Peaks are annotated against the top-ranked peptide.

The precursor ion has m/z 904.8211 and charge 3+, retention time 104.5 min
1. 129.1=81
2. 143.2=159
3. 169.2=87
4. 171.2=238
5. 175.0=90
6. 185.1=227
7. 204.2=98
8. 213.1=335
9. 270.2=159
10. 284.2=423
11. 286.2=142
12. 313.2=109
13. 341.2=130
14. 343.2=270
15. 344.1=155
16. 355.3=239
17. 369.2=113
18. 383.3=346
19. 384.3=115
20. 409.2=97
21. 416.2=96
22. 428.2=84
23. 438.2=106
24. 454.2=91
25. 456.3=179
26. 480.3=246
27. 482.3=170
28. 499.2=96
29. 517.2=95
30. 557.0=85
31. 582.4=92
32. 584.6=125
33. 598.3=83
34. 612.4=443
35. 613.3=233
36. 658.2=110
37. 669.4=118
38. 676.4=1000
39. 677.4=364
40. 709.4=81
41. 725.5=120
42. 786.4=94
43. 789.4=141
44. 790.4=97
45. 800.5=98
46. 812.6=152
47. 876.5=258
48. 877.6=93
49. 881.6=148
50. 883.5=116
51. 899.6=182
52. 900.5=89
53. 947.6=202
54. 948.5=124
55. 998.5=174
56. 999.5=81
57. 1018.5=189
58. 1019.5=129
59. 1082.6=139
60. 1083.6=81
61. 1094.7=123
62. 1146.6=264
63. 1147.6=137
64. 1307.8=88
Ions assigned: 129.1 is y1-H2O+; 185.1 is a2+; 204.2 is y2+; 213.1 is b2+; 284.2 is b3+; 355.3 is a4+; 383.3 is b4+; 384.3 is b4+ M+1; 480.3 is y4+; 482.3 is b5+; 676.4 is y6+; 677.4 is y6+ M+1; 789.4 is y7+; 800.5 is a9+; 812.6 is b18++; 876.5 is y8+; 877.6 is y8+ M+1; 883.5 is b20++; 899.6 is b10+; 900.5 is b10+ M+1; 947.6 is y9+; 948.5 is y9+ M+1; 998.5 is b11+; 999.5 is b11+ M+1; 1018.5 is y10+; 1019.5 is y10+ M+1; 1146.6 is y12+; 1147.6 is y12+ M+1
Peptide candidates:
- LVAVVSDGSAVLGLGDIGAAASLPVM(ox)EGK, probability 0.99
Molecular formula: C118H202N30O40S
Mass error: -0.0 ppm
Share of listed intensity explained: 56%
Precursor neutral mass: 2711.441 Da
Order not fixed by the main ion series: L1-V2, S6-A10, L12-I17, P24-V25, M26-E27, G28-K29

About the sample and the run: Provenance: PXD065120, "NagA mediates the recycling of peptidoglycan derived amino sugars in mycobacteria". The biological source of the sample is Mycolicibacterium smegmatis. Conditions of this sample: material: whole cells; medium: Middlebrook 7H9; time: mid-exponential phase (OD600 0.8); genotype: nagA deletion mutant. Proteolysis was carried out with trypsin. The mass spectrometer was Orbitrap Fusion. Expect fragment mass errors of up to 0.5 m/z.